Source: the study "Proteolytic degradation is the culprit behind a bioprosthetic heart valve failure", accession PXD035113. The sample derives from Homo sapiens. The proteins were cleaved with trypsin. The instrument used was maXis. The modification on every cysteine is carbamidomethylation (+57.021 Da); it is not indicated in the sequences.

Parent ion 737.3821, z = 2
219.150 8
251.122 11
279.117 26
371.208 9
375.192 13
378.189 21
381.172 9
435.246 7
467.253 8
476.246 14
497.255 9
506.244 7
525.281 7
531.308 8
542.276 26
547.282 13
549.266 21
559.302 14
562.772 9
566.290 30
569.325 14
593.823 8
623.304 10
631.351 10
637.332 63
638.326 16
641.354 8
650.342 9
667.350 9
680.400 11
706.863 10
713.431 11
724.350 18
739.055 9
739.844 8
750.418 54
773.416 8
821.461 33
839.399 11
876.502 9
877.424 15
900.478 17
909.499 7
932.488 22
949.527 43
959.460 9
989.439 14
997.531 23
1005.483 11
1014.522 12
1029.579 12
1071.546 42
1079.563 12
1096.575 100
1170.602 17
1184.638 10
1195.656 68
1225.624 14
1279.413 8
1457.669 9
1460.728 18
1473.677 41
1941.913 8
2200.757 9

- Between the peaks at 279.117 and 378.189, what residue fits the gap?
  The gap amounts to 99.072; the matching residue is valine (V) at residue mass 99.068.

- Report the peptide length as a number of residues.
  Number of residues: 12.

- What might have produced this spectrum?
  1. FMVFQALAQYQK (prob. 99%)

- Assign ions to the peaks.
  {"y4": 566.290, "y5": 637.332, "y6": 750.418, "y7": 821.461, "y8": 949.527, "y9": 1096.575, "y10": 1195.656, "b2": 279.117, "b3": 378.189, "b6": 724.350, "y4-NH3": 549.266, "y8-NH3": 932.488, "y9-NH3": 1079.563, "a2": 251.122, "int MVFQ": 506.244}

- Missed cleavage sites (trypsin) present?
  No.

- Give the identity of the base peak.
  The annotation at m/z 1096.575 is y9, which stands for the last 9 residues (FQALAQYQK), charge 1+.

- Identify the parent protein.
  Complement C3 (C3, P01024), residues 1273 to 1284 (other genes whose proteins hold it: 1).